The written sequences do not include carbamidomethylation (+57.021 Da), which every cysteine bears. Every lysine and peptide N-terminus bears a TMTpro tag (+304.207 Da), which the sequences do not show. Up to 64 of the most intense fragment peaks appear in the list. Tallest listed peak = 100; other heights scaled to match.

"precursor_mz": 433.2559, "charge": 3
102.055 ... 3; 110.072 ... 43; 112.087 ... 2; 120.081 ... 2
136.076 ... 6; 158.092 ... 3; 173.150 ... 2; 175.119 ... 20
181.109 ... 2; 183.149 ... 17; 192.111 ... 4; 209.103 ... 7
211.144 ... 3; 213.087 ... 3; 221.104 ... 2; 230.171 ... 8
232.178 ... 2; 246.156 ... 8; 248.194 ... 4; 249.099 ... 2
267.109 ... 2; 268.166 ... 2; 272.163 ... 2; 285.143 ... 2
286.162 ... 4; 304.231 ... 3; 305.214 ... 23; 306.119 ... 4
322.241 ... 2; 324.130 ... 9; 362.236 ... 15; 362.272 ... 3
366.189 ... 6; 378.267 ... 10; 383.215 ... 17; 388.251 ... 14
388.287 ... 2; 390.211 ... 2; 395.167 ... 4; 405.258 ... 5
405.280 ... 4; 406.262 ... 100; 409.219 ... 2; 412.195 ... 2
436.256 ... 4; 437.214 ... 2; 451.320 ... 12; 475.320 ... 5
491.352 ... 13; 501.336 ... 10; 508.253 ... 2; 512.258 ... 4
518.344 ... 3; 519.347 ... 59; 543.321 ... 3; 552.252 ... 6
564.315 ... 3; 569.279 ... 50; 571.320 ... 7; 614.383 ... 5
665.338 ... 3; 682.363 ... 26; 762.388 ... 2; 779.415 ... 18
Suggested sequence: TIPLGEHAR
Est. probability: 50%
Runners-up: TIPIGEHAR (confidence 50%)
Measured neutral mass: 1296.746 Da
Fragment ions (top candidate):
| m/z | ion |
|---|---|
| 175.12 | y1 |
| 246.16 | y2 |
| 383.22 | y3 |
| 192.11 | y3^2+ |
| 512.26 | y4 |
| 569.28 | y5 |
| 285.14 | y5^2+ |
| 682.36 | y6 |
| 779.42 | y7 |
| 390.21 | y7^2+ |
| 406.26 | b1 |
| 519.35 | b2 |
| 158.09 | y1-NH3 |
| 366.19 | y3-NH3 |
| 552.25 | y5-NH3 |
| 665.34 | y6-NH3 |
| 762.39 | y7-NH3 |
| 501.34 | b2-H2O |
| 378.27 | a1 |
| 491.35 | a2 |
| 181.11 | int HA-CO |
| 183.15 | int IP-CO |
| 209.10 | int HA |
| 211.14 | int IP |
| 249.10 | int EH-H2O |
| 267.11 | int EH |
| 268.17 | int PLG |
| 306.12 | int GEH-H2O |
| 324.13 | int GEH |
| 395.17 | int GEHA |
| 437.21 | int LGEH |
| 102.06 | imm(E) |
| 110.07 | imm(H) |
| 112.09 | imm(R-NH3) |
| 305.21 | tag ion |

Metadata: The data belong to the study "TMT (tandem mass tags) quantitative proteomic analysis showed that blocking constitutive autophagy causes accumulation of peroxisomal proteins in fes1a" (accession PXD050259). Sample origin: Arabidopsis thaliana. Experimental condition: material: seedlings; medium: MS solid medium. Protease: trypsin. Spectra were recorded on Q Exactive HF using HCD fragmentation.